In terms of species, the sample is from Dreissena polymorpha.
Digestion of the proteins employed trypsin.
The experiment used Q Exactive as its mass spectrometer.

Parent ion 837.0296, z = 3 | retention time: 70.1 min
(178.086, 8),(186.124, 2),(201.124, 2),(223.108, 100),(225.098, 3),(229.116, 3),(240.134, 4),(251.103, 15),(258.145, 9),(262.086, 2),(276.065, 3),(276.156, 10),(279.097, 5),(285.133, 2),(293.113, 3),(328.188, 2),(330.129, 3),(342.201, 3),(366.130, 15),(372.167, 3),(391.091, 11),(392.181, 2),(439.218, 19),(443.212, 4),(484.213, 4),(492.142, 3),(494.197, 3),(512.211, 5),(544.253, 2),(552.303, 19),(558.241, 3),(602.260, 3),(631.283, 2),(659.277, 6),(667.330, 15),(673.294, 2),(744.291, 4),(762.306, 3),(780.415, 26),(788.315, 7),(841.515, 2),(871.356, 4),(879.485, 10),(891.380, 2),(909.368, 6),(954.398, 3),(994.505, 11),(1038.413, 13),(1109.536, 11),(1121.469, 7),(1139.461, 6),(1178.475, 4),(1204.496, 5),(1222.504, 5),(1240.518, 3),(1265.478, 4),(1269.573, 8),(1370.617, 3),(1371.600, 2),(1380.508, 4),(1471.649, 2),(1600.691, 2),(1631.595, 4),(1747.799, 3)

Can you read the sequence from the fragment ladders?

From precursor m/z 837.0296 and charge 3+, the neutral mass comes to 2508.067 Da.

The y series is read from the C-terminus and starts from water plus a proton (19.018):
y2 276.156: +257.138 = possibly E + K, or R + T
y3 439.218: +163.062 = Y
y4 552.303: +113.085 = L/I
y5 667.330: +115.027 = D
y6 780.415: +113.085 = L/I
y7 879.485: +99.070 = V
y8 994.505: +115.020 = D
y9 1109.536: +115.031 = D
y10 1269.573: +160.037 = C(+57.02)
y11 1370.617: +101.044 = T
y12 1471.649: +101.032 = T
y13 1600.691: +129.042 = E
Subtract the last y ion from the whole peptide (MH+): 908.38 = a stretch that the mass alone does not identify

b series from the N-terminal end, starting value H+ (1.007):
b2 251.103: +250.096 = possibly S + Y
b3 366.130: +115.027 = D
b? 762.306: +396.176 = a stretch that the mass alone does not identify
b? 909.368: +147.062 = F
b? 1038.413: +129.045 = E
b? 1139.461: +101.048 = T
b? 1240.518: +101.057 = T

Together the steps give (250.096 Da)D(396.176 Da)FETTC[+57.0215]DDVLDLY(257.138 Da), with each open stretch written as its mass. Any L could be I.

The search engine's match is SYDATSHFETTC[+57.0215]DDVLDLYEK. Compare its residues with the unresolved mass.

- SY: calculated 250.095, observed 250.096
- ATSH: calculated 396.176, observed 396.176
- EK: calculated 257.138, observed 257.138
Its calculated mass is 2508.064 Da, and the precursor gives 2508.067.

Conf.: 99%
Labelled peaks: a2 = 223.108, internal SH = 225.098, b2 = 251.103, y2-H2O = 258.145, internal TC[+57.0215] = 262.086, internal C[+57.0215]D = 276.065, y2 = 276.156, internal YD = 279.097, internal HF = 285.133, internal YE = 293.113, internal DVL = 328.188, internal DDV = 330.129, internal LDL = 342.201, b3 = 366.130, internal SHF = 372.167, internal C[+57.0215]DD = 391.091, internal DLY = 392.181, y3 = 439.218, internal DDVL = 443.212, internal TC[+57.0215]DD = 492.142, y4 = 552.303, y5 = 667.330, b7-H2O = 744.291, b7 = 762.306, y6 = 780.415, y7 = 879.485, b8 = 909.368, y8 = 994.505, b9 = 1038.413, y9 = 1109.536, b10 = 1139.461, b11-H2O = 1222.504, b11 = 1240.518, y10 = 1269.573, y11 = 1370.617, y12 = 1471.649, y13 = 1600.691